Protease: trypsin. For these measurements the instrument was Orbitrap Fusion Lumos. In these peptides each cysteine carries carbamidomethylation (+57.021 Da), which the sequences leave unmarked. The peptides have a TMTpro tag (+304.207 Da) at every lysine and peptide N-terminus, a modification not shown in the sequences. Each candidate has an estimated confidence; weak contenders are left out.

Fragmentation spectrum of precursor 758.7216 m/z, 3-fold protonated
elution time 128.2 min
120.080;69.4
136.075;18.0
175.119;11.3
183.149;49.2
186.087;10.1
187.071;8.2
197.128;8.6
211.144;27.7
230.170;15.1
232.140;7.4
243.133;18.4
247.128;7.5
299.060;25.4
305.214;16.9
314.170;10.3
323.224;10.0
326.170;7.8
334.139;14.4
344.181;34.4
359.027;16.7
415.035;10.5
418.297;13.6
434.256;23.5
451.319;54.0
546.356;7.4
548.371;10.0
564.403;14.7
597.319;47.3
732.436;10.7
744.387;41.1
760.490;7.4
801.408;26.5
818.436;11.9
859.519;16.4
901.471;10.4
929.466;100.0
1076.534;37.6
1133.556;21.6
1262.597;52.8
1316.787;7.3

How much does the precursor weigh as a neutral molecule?
Neutral mass = 3 × (m/z − 1.00728) = 2273.143 Da.

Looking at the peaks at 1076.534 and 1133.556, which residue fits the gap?
The spacing comes out at 57.022. That corresponds to glycine (G), residue mass 57.021.

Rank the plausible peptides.
EYFGQFGEIEAIELPID (almost certain)

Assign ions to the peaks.
y2 247.128
y3 344.181
b1 434.256
b2 597.319
b3 744.387
b4 801.408
b5 929.466
b6 1076.534
b7 1133.556
b8 1262.597
y3-H2O 326.170
a5 901.471
int. LP-CO 183.149
int. GQ 186.087
int. GE 187.071
int. LP 211.144
int. EI 243.133
int. IEA 314.170
int. FGE 334.139
immonium F 120.080
immonium Y 136.075
cleaved tag 305.214

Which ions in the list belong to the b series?
b1, b2, b3, b4, b5, b6, b7 and b8.